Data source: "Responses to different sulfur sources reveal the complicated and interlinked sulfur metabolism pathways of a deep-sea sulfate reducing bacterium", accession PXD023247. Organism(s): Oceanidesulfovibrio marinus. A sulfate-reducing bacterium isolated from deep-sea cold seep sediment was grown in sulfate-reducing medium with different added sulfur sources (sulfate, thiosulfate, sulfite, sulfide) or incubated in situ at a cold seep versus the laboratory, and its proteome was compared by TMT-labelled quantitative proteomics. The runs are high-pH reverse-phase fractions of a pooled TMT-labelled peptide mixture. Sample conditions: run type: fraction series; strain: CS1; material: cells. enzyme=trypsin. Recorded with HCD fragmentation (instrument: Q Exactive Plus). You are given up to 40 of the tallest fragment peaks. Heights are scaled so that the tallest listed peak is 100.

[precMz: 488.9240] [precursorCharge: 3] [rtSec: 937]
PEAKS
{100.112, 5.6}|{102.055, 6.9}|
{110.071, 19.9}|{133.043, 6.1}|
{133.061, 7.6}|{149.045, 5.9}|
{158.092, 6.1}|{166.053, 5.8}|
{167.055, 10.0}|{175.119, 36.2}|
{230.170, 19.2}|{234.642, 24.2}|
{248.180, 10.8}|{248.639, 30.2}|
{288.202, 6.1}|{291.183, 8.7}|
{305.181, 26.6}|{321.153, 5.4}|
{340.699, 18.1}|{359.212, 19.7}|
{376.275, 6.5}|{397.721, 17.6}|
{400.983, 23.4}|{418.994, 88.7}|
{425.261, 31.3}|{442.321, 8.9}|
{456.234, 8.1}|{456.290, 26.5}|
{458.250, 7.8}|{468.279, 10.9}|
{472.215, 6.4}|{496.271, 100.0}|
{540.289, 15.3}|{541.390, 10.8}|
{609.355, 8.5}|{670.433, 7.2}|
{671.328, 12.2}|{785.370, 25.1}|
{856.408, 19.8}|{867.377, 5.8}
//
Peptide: (tmt)-EHLANMDHLR
Match confidence: 0.99
Modifications: a TMT 6/10/11-plex tag on the N-terminus; Calculated monoisotopic mass: 1463.7506 Da; Precursor mass error: -0.3 ppm; Share of listed intensity explained: 60%; Backbone bonds with an ion: 9 of 9; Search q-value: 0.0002; Source protein: Protein translocase subunit SecA (secA, A0A6P1ZP92); Measured neutral mass: 1463.750 Da
Fragment assignments: 175.119 y1, 288.202 y2, 425.261 y3, 540.289 y4, 671.328 y5, 785.370 y6, 856.408 y7, 359.212 b1, 496.271 b2, 248.639 b2²⁺, 609.355 b3, 305.181 b3²⁺, 340.699 b4²⁺, 397.721 b5²⁺, 158.092 y1-NH3, 468.279 a2, 102.055 Imm-E, 110.071 Imm-H, 230.170 cleaved tag